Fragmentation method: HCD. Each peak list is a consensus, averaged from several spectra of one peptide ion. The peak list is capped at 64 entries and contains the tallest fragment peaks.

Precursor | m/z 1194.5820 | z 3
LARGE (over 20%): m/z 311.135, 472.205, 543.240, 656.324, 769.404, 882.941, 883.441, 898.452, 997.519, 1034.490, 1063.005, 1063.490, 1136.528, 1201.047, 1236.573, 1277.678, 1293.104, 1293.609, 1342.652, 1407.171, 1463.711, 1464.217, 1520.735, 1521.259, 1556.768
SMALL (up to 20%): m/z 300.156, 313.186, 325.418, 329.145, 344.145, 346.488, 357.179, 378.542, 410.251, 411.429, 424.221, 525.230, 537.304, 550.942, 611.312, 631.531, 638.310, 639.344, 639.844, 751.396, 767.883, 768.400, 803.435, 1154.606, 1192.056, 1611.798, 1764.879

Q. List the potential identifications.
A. DVEQALLEVIAEFGGMDTEAADEFLSELRVER (confidence 0.99)

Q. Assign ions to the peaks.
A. 1277.68 (y10), 639.34 (y10++), 767.88 (y13++), 1764.88 (y15), 882.94 (y15++), 1034.49 (y18++), 1063.01 (y19++), 1136.53 (y20++), 1201.05 (y21++), 1236.57 (y22++), 1293.10 (y23++), 1342.65 (y24++), 1407.17 (y25++), 344.15 (b3), 472.21 (b4), 543.24 (b5), 656.32 (b6), 769.40 (b7), 898.45 (b8), 997.52 (b9), 1192.06 (y21-H2O++), 525.23 (b5-H2O), 638.31 (b6-H2O), 751.40 (b7-H2O), 311.14 (int. EQA-H2O), 313.19 (int. QAL), 329.15 (int. EQA), 357.18 (int. VEQ), 639.84 (y10++ M+1), 883.44 (y15++ M+1), 1063.49 (y19++ M+1), 1293.61 (y23++ M+1)